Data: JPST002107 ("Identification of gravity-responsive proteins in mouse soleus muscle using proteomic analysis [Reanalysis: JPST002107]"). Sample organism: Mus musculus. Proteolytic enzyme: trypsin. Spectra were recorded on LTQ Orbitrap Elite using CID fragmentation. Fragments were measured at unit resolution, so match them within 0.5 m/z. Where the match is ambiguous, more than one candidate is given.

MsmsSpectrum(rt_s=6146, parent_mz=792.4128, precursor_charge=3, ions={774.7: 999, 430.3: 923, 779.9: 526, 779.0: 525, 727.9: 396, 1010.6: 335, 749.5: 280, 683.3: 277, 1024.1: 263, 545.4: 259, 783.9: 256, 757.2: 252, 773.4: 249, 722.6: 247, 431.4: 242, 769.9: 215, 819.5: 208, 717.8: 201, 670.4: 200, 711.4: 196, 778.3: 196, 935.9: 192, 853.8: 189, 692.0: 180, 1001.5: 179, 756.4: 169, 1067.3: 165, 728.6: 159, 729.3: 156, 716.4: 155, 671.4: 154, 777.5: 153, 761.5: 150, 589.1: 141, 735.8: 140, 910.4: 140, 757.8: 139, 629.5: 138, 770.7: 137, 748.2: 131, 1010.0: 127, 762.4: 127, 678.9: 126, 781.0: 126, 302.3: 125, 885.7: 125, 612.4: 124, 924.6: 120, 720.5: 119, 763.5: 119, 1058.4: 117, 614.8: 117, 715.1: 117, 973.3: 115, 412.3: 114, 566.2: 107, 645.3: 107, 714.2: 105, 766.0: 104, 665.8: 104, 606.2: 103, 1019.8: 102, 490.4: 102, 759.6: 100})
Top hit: no reliable match
Precursor neutral mass: 2374.217 Da